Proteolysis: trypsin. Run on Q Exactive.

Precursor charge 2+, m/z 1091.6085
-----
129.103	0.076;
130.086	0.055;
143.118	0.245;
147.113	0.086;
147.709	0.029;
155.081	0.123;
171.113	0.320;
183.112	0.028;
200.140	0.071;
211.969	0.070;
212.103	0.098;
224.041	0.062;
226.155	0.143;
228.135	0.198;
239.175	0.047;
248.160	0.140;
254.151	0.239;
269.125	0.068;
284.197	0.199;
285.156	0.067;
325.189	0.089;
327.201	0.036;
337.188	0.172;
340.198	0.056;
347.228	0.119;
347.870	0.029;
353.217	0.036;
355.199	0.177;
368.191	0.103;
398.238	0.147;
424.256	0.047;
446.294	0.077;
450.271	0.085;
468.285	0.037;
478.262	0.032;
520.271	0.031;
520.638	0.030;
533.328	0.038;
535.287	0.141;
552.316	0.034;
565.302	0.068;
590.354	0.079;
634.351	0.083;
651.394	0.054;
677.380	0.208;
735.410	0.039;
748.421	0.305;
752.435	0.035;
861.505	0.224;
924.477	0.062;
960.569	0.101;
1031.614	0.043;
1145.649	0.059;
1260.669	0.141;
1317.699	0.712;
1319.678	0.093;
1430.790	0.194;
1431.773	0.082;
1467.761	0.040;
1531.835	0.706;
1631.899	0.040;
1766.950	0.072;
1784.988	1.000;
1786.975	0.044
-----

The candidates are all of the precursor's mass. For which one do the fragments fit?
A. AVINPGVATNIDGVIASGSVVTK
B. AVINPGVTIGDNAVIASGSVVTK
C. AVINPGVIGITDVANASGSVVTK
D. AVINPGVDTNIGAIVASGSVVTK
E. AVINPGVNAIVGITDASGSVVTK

B, AVINPGVTIGDNAVIASGSVVTK. b and y ions matched: 17 for A, 23 for B, 15 for C, 17 for D and 15 for E.

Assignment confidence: 99%
Assigned peaks:
147.113  y1
248.160  y2
347.228  y3
446.294  y4
533.328  y5
590.354  y6
677.380  y7
748.421  y8
861.505  y9
960.569  y10
1031.614  y11
1145.649  y12
1260.669  y13
1317.699  y14
1430.790  y15
1531.835  y16
1784.988  y19
171.113  b2
284.197  b3
398.238  b4
552.316  b6
651.394  b7
752.435  b8
129.103  y1-H2O
130.086  y1-NH3
1766.950  y19-H2O
478.262  b5-NH3
535.287  b6-NH3
634.351  b7-NH3
735.410  b8-NH3
1631.899  b18-H2O
143.118  a2
155.081  internal PG
200.140  internal IN-CO
212.103  internal NP
228.135  internal IN
254.151  internal PGV
269.125  internal NPG
285.156  internal NAV
325.189  internal INP
327.201  internal VIN
355.199  internal PGVT
368.191  internal NPGV
424.256  internal VINP
468.285  internal PGVTI